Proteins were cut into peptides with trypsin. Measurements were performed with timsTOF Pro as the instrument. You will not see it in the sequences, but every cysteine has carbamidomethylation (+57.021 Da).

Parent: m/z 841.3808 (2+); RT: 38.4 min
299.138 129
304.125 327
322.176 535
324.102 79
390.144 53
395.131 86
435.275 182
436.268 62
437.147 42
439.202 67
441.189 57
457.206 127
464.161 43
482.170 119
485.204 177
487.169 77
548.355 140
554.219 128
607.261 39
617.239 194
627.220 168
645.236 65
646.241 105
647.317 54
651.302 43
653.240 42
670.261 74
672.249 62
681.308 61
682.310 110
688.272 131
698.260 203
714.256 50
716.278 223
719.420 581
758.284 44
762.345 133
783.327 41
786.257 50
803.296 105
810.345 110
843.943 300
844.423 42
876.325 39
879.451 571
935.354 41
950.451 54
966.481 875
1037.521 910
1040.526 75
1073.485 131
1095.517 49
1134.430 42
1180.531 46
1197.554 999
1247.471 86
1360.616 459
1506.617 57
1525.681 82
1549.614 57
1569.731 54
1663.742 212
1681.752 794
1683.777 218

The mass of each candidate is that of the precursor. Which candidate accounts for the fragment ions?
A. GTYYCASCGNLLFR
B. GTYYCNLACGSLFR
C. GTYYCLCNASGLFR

GTYYCASCGNLLFR, option A. How many b and y ions does each candidate match? 14 for A, 8 for B and 8 for C.

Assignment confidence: 99%
Peak assignments: [(304.125, "b3-H2O"), (324.102, "internal YC"), (435.275, "y3"), (457.206, "a4"), (482.170, "internal YCAS"), (485.204, "b4"), (487.169, "internal YYC"), (548.355, "y4"), (617.239, "a5"), (627.220, "b5-H2O"), (645.236, "b5"), (688.272, "a6"), (698.260, "b6-H2O"), (716.278, "b6"), (719.420, "y6"), (762.345, "y12++"), (803.296, "b7"), (879.451, "y7"), (966.481, "y8"), (1037.521, "y9"), (1180.531, "y10-NH3"), (1197.554, "y10"), (1247.471, "b11"), (1360.616, "y11"), (1681.752, "p")]